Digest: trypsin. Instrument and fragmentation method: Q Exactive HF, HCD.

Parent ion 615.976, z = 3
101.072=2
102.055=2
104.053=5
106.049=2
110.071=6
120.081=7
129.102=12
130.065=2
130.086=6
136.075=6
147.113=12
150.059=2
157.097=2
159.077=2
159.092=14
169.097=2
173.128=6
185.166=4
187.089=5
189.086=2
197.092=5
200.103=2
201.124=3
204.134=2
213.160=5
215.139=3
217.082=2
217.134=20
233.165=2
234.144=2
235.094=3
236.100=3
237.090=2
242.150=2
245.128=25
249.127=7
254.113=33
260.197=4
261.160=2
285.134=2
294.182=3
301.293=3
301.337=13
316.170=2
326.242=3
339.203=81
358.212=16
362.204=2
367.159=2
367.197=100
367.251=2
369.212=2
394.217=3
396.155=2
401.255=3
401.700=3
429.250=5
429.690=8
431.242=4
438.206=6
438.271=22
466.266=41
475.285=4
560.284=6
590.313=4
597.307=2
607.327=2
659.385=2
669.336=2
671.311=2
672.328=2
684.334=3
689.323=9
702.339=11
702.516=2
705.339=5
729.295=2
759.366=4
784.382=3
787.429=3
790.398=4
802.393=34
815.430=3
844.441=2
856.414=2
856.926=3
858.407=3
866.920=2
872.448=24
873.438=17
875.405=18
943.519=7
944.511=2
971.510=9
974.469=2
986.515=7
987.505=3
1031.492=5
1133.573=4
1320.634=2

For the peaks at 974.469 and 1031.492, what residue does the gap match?
They sit 57.023 apart, and that matches glycine (G) (residue mass 57.021).

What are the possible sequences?
ITREDSLGVWEEHFK (0.99)

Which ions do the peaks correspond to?
102.055	E immonium
110.071	H immonium
120.081	F immonium
129.102	y1-H2O
130.086	y1-NH3
147.113	y1
159.092	W immonium
215.139	b2
294.182	y2
429.690	y6-NH3++
431.242	y3
438.206	y6++
560.284	y4
597.307	b5-H2O
671.311	y5-H2O
684.334	b6-H2O
689.323	y5
702.339	b6
787.429	a7
815.430	b7
858.407	y14-NH3++
866.920	y14++
872.448	b8
875.405	y6
943.519	a9
971.510	b9
974.469	y7
1031.492	y8

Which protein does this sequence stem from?
CLIP-associating protein 1 (Clasp1, Q80TV8), residues 1328 to 1342.

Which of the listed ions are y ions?
y1, y2, y3, y4, y5, y6, y7, y8 and y14.

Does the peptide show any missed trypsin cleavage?
Cleavage did not occur after R3; the total is 1.

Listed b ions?
b2, b6, b7, b8 and b9.